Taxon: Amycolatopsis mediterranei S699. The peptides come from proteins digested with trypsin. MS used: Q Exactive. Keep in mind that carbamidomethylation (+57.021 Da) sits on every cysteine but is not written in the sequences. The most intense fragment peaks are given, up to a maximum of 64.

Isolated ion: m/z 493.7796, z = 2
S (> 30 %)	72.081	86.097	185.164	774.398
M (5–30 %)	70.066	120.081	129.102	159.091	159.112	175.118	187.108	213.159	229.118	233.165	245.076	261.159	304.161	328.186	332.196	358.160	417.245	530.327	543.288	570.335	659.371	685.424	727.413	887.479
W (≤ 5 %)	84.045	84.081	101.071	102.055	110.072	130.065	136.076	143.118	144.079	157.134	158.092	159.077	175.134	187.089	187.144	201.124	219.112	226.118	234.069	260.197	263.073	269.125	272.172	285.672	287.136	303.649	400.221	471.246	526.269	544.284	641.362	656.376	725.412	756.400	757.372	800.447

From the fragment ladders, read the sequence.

Taking the precursor at m/z 493.7796 with its charge of 2+, we get a neutral mass of 985.545 Da.

We read the y series from the C-terminus, starting from water plus a proton (19.018):
y1 175.118: +156.100 = R
y2 304.161: +129.043 = E
y3 417.245: +113.084 = L/I
y4 530.327: +113.082 = L/I
y5 659.371: +129.044 = E
y6 774.398: +115.027 = D
y7 887.479: +113.081 = L/I
Going from the last y ion to the whole peptide (MH+): 99.07 = V

b ladder, starting at 1.007 for a proton, read from the N-terminus:
b2 213.159: +212.152 = a gap, perhaps L/I + V
b3 328.186: +115.027 = D

The peptide in the match is VLDELLER, at 985.544 Da by calculation. Caveat: nothing in these steps tells L from I.

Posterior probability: 0.99
Fragment matches: y6 = 774.398, imm. V = 72.081, imm. L/I = 86.097, a2 = 185.164, y5 = 659.371, b2 = 213.159, y1 = 175.118, y7 = 887.479, y4 = 530.327, y3 = 417.245, internal-LDE = 358.160, y2 = 304.161, internal-LD = 229.118, internal-DE = 245.076, b3 = 328.186, y5-H2O = 641.362, internal-LD-CO = 201.124, imm. E = 102.055, y6-NH3 = 757.372, y3-NH3 = 400.221, imm. E-H2O = 84.045, internal-LDEL = 471.246, y1-NH3 = 158.092, y2-NH3 = 287.136